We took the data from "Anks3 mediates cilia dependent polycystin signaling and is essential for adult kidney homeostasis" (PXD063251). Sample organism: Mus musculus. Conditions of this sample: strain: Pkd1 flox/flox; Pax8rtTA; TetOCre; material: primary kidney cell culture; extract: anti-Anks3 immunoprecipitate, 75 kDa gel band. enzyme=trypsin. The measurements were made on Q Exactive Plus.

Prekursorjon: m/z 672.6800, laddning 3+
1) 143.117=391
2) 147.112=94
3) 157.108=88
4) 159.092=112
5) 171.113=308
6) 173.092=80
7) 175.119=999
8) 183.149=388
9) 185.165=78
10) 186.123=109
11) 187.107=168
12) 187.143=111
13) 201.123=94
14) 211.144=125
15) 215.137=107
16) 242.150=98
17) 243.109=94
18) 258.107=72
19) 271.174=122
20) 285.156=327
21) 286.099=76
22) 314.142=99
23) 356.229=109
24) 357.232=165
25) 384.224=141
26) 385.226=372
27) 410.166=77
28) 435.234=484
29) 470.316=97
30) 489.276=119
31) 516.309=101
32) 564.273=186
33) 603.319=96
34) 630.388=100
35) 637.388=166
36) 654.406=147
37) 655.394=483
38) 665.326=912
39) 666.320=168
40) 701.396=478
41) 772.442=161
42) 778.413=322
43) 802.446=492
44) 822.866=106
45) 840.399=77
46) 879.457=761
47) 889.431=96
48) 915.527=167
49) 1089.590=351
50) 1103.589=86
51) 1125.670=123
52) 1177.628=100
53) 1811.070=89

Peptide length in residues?
Length: 18 residues.

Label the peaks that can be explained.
[(175.119, "y1"), (435.234, "y3"), (564.273, "y4"), (665.326, "y5"), (778.413, "y6"), (879.457, "y7"), (1089.590, "y9"), (171.113, "b2"), (840.399, "b8"), (157.108, "y1-H2O"), (143.117, "a2"), (183.149, "internal-PI-CO"), (187.143, "internal-IT-CO"), (211.144, "internal-PI"), (215.137, "internal-IT")]

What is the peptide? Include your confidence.
AVLESNPESPITITEPYR, 99%